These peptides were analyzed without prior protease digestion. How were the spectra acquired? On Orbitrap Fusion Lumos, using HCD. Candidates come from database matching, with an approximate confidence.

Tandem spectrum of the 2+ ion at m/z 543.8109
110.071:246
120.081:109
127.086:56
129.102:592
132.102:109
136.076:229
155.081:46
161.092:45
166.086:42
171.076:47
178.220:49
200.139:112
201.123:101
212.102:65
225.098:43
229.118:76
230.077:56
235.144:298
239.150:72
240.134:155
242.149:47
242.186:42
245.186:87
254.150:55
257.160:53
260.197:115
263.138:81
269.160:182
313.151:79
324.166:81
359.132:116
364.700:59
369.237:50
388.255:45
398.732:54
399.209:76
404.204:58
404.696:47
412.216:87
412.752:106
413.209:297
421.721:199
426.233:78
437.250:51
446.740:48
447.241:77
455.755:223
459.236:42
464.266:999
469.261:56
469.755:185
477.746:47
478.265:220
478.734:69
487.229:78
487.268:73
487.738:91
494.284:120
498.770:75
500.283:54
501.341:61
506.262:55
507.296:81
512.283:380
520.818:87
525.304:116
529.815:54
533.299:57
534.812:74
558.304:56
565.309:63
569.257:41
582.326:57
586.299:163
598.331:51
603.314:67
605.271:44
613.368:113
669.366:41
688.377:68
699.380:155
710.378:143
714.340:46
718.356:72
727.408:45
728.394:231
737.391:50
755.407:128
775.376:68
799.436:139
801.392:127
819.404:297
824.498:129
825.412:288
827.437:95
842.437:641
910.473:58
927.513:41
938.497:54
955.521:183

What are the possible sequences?
KQKDIDNII
Estimated probability: 99%

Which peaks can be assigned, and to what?
842.437  b(7)
413.209  b(7)-NH3^2
825.412  b(7)-NH3
728.394  b(6)
478.265  b(8)^2
421.721  b(7)^2
469.755  b(8)-NH3^2
955.521  b(8)
240.134  b(2)-NH3
710.378  b(6)-H2O
613.368  b(5)
132.102  y(1)
245.186  y(2)
239.150  b(2)-H2O
364.700  b(6)^2
469.261  b(8)-H2O^2
938.497  b(8)-NH3
500.283  b(4)
257.160  b(2)
Probable co-eluting peptide: VYSHVIQKL, 2+, precursor 543.82. Ions: y(2) 260.197, b(2) 263.138, y(3) 388.255, b(4) 487.229, y(4) 501.341, b(5) 586.299, b(6) 699.380, y(7) 824.498, b(7) 827.437